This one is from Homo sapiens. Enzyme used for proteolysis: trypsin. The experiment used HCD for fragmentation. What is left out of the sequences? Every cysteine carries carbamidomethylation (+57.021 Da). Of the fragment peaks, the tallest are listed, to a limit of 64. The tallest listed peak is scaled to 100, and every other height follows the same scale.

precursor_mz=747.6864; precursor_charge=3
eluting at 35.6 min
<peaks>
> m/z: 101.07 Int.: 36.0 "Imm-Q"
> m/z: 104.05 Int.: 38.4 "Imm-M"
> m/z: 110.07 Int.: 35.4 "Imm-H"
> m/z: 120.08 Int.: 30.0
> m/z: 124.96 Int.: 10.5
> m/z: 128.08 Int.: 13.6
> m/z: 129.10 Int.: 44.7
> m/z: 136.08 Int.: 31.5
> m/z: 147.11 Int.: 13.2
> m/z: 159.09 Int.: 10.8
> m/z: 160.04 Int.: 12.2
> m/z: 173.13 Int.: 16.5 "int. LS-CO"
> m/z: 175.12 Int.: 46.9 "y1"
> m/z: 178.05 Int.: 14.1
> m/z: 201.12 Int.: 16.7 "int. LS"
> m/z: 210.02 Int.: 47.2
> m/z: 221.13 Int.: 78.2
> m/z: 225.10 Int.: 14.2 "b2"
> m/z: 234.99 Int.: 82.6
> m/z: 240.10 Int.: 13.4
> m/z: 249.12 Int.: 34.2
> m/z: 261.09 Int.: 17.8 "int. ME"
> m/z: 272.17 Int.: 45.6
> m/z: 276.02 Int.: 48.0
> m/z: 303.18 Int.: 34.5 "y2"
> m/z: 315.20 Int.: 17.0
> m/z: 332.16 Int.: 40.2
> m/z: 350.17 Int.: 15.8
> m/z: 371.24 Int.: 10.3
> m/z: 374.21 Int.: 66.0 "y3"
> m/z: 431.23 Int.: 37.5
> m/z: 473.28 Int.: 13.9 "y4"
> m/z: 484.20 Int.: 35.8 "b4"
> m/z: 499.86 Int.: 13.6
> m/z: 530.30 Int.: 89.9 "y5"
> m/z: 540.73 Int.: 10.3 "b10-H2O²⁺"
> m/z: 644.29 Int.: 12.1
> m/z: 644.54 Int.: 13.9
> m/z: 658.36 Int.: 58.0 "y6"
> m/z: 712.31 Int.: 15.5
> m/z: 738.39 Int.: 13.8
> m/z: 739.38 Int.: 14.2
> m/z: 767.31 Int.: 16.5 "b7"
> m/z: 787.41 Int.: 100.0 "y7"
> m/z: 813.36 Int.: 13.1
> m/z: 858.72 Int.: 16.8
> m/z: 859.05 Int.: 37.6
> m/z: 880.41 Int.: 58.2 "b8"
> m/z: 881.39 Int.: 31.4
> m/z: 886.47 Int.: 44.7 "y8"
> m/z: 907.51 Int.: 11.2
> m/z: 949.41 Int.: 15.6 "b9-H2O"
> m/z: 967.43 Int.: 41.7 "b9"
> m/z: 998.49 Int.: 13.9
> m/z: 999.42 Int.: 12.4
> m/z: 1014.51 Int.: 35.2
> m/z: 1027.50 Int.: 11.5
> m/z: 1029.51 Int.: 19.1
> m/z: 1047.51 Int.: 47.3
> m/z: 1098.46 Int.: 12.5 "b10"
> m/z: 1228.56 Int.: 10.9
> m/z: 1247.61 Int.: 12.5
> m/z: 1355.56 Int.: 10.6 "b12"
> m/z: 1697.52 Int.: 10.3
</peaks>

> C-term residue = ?
Arginine (R)

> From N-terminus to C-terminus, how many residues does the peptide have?
20 residues in total.

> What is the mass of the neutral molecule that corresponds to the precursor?
Applying (m/z − 1.00728) × 3 yields 2240.037 Da.

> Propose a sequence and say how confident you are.
HSVCPEGLSMEQVEQGVAQR
Chance of being right: 99%